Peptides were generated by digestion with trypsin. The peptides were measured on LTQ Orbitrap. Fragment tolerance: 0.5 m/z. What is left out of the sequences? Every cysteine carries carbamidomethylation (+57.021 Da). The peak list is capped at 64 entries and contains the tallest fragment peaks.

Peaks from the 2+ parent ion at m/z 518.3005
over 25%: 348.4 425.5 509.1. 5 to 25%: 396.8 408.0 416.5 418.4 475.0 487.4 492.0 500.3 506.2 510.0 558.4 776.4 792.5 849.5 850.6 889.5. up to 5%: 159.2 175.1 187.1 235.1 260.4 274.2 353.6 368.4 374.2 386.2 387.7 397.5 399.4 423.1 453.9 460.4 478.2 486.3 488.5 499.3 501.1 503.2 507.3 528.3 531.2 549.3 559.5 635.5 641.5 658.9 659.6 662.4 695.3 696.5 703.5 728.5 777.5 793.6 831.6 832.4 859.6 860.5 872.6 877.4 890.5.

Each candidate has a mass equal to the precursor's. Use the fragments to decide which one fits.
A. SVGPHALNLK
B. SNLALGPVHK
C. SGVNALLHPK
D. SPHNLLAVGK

A fits best. b and y ions with a match: 17 for A, 4 for B, 4 for C and 8 for D.

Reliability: 0.99
Fragment assignments: {"425.5": "y(8)++", "509.1": "precursor-H2O++", "348.4": "y(6)++", "849.5": "y(8)+", "396.8": "y(7)++", "889.5": "b(9)+", "558.4": "y(5)+", "850.6": "y(8)+ isotope", "487.4": "y(4)+", "776.4": "b(8)+", "792.5": "y(7)+", "159.2": "a(2)+", "890.5": "b(9)+ isotope", "549.3": "b(6)+", "460.4": "b(5)-H2O+", "662.4": "b(7)+", "374.2": "y(3)+", "832.4": "y(8)-NH3+", "559.5": "y(5)+ isotope", "478.2": "b(5)+", "793.6": "y(7)+ isotope", "531.2": "b(6)-H2O+", "488.5": "y(4)+ isotope", "777.5": "b(8)+ isotope"}